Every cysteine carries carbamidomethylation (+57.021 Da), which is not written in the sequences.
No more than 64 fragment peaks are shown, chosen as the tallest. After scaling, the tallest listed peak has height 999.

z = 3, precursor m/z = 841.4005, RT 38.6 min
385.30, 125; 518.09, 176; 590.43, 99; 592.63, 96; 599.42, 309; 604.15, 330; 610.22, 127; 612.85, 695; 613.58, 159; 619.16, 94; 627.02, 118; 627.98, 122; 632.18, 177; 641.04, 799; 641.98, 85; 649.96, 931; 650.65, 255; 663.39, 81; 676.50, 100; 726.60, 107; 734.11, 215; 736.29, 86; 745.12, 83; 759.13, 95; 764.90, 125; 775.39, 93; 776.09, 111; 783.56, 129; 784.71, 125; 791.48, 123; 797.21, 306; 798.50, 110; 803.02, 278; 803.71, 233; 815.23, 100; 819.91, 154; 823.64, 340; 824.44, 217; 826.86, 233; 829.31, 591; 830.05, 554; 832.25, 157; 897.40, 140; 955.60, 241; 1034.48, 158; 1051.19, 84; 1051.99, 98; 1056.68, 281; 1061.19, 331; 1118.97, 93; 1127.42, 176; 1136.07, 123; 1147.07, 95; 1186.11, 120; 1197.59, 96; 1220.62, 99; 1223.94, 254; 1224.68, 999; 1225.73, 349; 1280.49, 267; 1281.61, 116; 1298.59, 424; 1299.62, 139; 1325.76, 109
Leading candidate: DNGDGTHTVHYTPATDGPYTVAVK(+6.02), very high
Theoretical neutral mass: 2521.1817 Da
Error: -0.8 ppm
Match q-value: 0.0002
Protein's organism: Mus musculus
Measured neutral mass: 2521.180 Da
Stretches of unproven order: D1-N2, G3-D4, G5-V9, P13-A14, D16-G17, P18-T20, V21-A22, V23-K24
Annotated peaks:
385.30, 125 (n/a); 518.09, 176 (n/a); 590.43, 99 (n/a); 592.63, 96 (n/a); 599.42, 309 (b11^2); 604.15, 330 (n/a); 610.22, 127 (n/a); 612.85, 695 (y12^2); 613.58, 159 (n/a); 619.16, 94 (n/a); 627.02, 118 (n/a); 627.98, 122 (n/a); 632.18, 177 (n/a); 641.04, 799 (b12-H2O^2); 641.98, 85 (n/a); 649.96, 931 (b12^2); 650.65, 255 (n/a); 663.39, 81 (y13^2); 676.50, 100 (n/a); 726.60, 107 (n/a); 734.11, 215 (b14^2 or b21^3); 736.29, 86 (n/a); 745.12, 83 (y14^2); 759.13, 95 (n/a); 764.90, 125 (n/a); 775.39, 93 (b15-H2O^2); 776.09, 111 (n/a); 783.56, 129 (y7); 784.71, 125 (n/a); 791.48, 123 (n/a); 797.21, 306 (n/a); 798.50, 110 (n/a); 803.02, 278 (n/a); 803.71, 233 (n/a); 815.23, 100 (n/a); 819.91, 154 (n/a); 823.64, 340 (n/a); 824.44, 217 (n/a); 826.86, 233 (n/a); 829.31, 591 (n/a); 830.05, 554 (n/a); 832.25, 157 (n/a); 897.40, 140 (b9); 955.60, 241 (y9); 1034.48, 158 (b10); 1051.19, 84 (b20^2); 1051.99, 98 (n/a); 1056.68, 281 (y10); 1061.19, 331 (y20^2); 1118.97, 93 (n/a); 1127.42, 176 (n/a); 1136.07, 123 (b22^2); 1147.07, 95 (y22^2); 1186.11, 120 (n/a); 1197.59, 96 (b11); 1220.62, 99 (n/a); 1223.94, 254 (n/a); 1224.68, 999 (y12); 1225.73, 349 (y12 M+1); 1280.49, 267 (n/a); 1281.61, 116 (n/a); 1298.59, 424 (b12); 1299.62, 139 (b12 M+1); 1325.76, 109 (y13)

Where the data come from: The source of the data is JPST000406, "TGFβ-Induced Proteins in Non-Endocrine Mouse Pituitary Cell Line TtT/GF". The sample was sourced from Mus musculus. Sample conditions: strain: TtT/GF; material: cultured cells; silac mix: vehicle (light) and SB431542 TGFβ receptor I inhibitor (heavy); fraction: fraction 8. The proteins were cleaved with trypsin. Run on LTQ Orbitrap. Expect fragment mass errors of up to 0.5 m/z.